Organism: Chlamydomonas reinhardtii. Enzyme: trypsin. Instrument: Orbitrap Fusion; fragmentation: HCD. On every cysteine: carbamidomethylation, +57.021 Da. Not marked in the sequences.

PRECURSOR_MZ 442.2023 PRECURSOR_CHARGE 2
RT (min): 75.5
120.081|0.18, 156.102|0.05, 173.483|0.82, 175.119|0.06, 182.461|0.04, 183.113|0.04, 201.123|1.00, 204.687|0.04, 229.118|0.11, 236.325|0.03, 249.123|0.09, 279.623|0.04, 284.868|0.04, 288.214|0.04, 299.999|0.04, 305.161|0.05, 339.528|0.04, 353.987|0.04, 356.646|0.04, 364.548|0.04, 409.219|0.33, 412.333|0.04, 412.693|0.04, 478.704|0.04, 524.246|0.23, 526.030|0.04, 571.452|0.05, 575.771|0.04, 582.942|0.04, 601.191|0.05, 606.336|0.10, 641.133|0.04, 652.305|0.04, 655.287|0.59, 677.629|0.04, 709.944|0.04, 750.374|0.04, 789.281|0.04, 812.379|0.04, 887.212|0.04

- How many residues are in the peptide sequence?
  Peptide length = 7 residues.

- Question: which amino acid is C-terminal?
  Arginine [R].

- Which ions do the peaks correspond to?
  y1 175.119, y3 409.219, y4 524.246, y5 655.287, b2 229.118, y2-NH3 305.161, a2 201.123, immonium F 120.081

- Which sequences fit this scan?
  - DIMDSFR: 0.95

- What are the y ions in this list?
  y1, y3, y4 and y5.

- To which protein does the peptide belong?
  PsbP C-terminal domain-containing protein (CHLRE_08g362900v5, A0A2K3DGM6), residues 253 to 259.

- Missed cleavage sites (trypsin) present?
  None.

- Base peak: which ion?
  mz=201.123; ion=a2; description=the first 2 residues (DI), charge 1+, minus CO